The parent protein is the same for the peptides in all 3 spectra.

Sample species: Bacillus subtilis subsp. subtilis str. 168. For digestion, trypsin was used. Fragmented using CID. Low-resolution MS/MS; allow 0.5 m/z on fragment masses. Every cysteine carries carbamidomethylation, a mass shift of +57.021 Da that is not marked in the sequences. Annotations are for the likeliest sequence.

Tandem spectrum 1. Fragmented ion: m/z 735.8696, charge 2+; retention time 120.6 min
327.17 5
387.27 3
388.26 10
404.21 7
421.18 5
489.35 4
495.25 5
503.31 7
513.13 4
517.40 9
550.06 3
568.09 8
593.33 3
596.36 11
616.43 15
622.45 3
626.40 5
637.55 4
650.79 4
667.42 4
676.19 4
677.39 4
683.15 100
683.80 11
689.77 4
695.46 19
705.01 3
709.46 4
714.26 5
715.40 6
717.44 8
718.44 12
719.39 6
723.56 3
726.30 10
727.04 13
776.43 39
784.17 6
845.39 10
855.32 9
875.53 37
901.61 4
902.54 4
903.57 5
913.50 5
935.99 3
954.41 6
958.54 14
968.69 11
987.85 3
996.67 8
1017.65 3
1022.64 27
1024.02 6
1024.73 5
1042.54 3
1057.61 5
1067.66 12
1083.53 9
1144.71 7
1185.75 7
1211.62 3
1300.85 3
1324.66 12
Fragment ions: {"y4+": 388.26, "y5+ +E": 517.40, "y6+ +V": 616.43, "y7+ +C": 776.43, "y8+ +V": 875.53, "y9+ +F": 1022.64, "y10+ +Y": 1185.75, "y10++": 593.33, "b5+": 596.36, "b6+ +V": 695.46, "b7+ +C": 855.32, "b8+ +V": 954.41, "b9+ +E": 1083.53, "b11+ +GA": 1211.62, "b12+ +L": 1324.66, "a4+": 421.18, "a6+": 667.42, "p-H2O++": 727.04}
Likeliest peptide: GLDYFVCVEGALK - 99%

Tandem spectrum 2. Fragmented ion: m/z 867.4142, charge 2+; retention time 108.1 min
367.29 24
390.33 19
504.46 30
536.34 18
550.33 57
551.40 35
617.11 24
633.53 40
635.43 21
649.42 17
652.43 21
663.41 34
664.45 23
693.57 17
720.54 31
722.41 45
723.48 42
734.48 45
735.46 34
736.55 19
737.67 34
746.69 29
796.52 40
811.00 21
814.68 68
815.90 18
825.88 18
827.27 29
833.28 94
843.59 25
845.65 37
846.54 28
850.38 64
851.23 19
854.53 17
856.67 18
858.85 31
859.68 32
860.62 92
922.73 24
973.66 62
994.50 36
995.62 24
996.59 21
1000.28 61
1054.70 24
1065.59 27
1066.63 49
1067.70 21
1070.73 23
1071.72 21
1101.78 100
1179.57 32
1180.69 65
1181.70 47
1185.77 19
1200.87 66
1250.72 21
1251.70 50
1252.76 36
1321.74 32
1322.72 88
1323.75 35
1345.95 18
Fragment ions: {"y3+ +DQK": 390.33, "y4+ +C": 550.33, "y5+ +L": 663.41, "y6+ +A": 734.48, "y8+ +ME": 994.50, "y9+ +A": 1065.59, "y10+ +N": 1179.57, "y11+ +A": 1250.72, "y12+ +A": 1321.74, "y14++ +GI": 746.69, "b7-NH3+": 652.43, "b9-NH3+": 854.53, "b11-NH3+": 1054.70, "p-H2O++": 858.85, "y8+ 13C": 995.62}
Likeliest peptide: ELGIAANAMEALCDQK - 99%

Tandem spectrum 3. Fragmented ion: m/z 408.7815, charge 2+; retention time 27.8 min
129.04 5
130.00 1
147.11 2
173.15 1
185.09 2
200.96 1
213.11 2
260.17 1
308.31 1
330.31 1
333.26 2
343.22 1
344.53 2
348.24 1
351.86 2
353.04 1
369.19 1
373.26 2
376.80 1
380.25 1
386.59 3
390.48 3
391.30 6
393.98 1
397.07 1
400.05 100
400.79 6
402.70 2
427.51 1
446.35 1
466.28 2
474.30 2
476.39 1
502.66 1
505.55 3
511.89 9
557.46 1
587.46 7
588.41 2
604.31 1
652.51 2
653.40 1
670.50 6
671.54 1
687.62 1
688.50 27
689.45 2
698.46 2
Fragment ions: {"y1+ +K": 147.11, "y5+": 587.46, "y6+ +T": 688.50, "y1-H2O+": 129.04, "b6-H2O+": 652.51, "p-H2O++": 400.05, "y5+ 13C": 588.41, "y6+ 13C": 689.45}
Likeliest peptide: KTLTLLK - 99%

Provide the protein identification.
Glutamine--fructose-6-phosphate aminotransferase [isomerizing] (glmS, P0CI73).

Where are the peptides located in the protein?
KTLTLLK (147-153), ELGIAANAMEALCDQK (431-446), GLDYFVCVEGALK (469-481).

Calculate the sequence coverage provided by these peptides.
36 of its 600 residues (6%).